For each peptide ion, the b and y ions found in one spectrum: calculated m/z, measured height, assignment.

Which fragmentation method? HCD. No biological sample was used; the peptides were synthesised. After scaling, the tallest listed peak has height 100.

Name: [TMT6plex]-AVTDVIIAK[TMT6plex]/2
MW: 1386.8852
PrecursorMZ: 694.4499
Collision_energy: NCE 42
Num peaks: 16
301.207 71 b1
376.276 36 y1
400.276 32 b2
447.313 44 y2
501.323 10 b3
560.397 30 y3
616.350 100 b4
673.481 16 y4
715.419 49 b5
772.549 12 y5
828.503 31 b6
887.576 4 y6
941.587 9 b7
988.624 5 y7
1012.624 4 b8
1087.692 3 y8

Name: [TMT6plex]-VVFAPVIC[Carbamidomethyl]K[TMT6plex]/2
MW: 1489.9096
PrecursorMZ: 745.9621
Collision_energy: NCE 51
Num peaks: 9
329.239 100 b1
376.276 11 y1
428.307 59 b2
536.306 18 y2
575.375 29 b3
646.413 12 b4
649.390 8 y3
748.459 1 y4
845.512 4 y5

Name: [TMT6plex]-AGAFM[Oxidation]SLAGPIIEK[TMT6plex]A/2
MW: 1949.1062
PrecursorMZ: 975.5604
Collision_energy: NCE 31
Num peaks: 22
301.207 34 b1
358.229 15 b2
429.266 44 b3
447.313 61 y2
576.355 78 y3
689.440 35 y4
723.370 11 b5
810.402 13 b6
899.576 69 y6
923.486 29 b7
931.036 51 b14++
956.598 100 y7
994.523 35 b8
1027.635 57 y8
1051.544 15 b9
1140.719 18 y9
1227.751 23 y10
1261.681 10 b11
1374.765 11 b12
1503.808 9 b13
1521.855 6 y12
1649.913 5 y14

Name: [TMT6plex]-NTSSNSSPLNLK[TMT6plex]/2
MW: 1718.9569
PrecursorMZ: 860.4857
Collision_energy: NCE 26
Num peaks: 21
344.213 41 b1
376.276 88 y1
445.261 36 b2
489.360 35 y2
532.293 27 b3
603.403 36 y3
619.325 20 b4
716.487 5 y4
733.368 28 b5
813.540 100 y5
820.400 35 b6
900.572 31 y6
907.432 89 b7
987.604 23 y7
1101.646 15 y8
1117.569 24 b9
1188.679 23 y9
1231.612 30 b10
1275.711 30 y10
1344.696 40 b11
1376.758 25 y11

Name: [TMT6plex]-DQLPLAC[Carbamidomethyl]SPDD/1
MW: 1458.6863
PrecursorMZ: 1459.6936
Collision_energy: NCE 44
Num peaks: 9
249.072 2 y2
345.197 100 b1
346.124 9 y3
433.157 2 y4
473.256 90 b2
586.340 24 b3
683.393 9 b4
796.477 4 b5
867.514 1 b6